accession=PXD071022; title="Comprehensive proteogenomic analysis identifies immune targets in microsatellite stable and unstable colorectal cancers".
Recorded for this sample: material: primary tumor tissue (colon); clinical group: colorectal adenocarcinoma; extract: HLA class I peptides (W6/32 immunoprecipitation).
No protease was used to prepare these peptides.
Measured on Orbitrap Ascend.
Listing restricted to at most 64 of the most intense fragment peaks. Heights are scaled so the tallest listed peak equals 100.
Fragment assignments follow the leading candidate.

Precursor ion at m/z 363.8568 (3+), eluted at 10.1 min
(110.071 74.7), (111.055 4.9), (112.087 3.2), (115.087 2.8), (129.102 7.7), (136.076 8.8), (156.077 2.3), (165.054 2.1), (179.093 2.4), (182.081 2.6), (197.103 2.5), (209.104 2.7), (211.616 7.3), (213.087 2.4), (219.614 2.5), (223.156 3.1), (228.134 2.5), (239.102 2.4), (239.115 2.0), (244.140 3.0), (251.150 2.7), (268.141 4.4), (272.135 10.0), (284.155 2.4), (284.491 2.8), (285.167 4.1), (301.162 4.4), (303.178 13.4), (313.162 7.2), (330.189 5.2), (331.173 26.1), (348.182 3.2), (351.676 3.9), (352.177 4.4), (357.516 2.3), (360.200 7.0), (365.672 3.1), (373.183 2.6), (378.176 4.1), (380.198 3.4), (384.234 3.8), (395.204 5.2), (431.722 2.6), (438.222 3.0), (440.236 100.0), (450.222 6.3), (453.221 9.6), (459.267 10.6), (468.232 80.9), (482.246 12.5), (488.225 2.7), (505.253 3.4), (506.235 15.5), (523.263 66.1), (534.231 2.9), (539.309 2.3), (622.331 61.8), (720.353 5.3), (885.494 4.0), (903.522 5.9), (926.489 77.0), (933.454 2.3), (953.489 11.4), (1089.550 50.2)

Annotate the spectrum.
mz,ion
110.071,imm H
112.087,imm R-NH3
136.076,imm Y
182.081,y1
228.134,int. VQ
239.102,y2
244.140,b2
284.155,b5++
285.167,int. QR
303.178,a3
313.162,b3-H2O
331.173,b3
348.182,b6++
378.176,y3-NH3
380.198,y6++
384.234,int. VQR
395.204,y3
440.236,a4
450.222,b4-H2O
468.232,b4
505.253,y4-H2O
506.235,y4-NH3
523.263,y4
622.331,y5
933.454,y8
1089.550,p

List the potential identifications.
RSSHVQRGY
Est. probability: 0.99